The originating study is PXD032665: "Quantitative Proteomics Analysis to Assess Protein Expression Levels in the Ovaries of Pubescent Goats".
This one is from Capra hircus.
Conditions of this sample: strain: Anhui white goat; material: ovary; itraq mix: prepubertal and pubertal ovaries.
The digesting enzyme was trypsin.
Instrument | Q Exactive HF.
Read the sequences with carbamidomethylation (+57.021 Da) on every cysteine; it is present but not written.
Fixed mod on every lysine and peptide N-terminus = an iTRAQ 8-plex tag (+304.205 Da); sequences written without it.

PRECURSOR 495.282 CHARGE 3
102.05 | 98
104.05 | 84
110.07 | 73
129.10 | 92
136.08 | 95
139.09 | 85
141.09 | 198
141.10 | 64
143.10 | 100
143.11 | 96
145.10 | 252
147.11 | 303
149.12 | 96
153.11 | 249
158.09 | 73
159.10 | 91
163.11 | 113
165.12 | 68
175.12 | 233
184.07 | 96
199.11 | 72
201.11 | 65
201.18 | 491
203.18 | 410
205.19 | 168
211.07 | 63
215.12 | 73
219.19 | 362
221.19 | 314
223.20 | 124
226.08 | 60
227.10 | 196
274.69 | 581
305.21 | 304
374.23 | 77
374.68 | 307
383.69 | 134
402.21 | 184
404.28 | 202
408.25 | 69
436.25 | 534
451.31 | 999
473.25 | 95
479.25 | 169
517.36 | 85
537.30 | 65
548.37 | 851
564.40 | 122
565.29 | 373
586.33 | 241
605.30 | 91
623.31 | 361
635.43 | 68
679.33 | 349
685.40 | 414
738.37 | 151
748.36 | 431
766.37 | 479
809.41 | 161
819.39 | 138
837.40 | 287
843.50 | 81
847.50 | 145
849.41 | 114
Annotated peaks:
y1 +K: 451.31
y2 +P: 548.37
y2++: 274.69
b1 +M: 436.25
b2 +E: 565.29
b3 +N: 679.33
b4 +S: 766.37
b5 +A: 837.40
b4-H2O: 748.36
b5-H2O: 819.39
a1: 408.25
a2: 537.30
a4: 738.37
a5: 809.41
imm E: 102.05
imm M: 104.05
intact tag: 305.21
Candidate sequences:
1. MENSAVPK (0.99)
Chemical formula: C50[13C]14H110N16[15N]2O19S; Share of listed intensity explained: 44%; Bond coverage: 7 of 7; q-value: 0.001; Residues the ladder does not order: none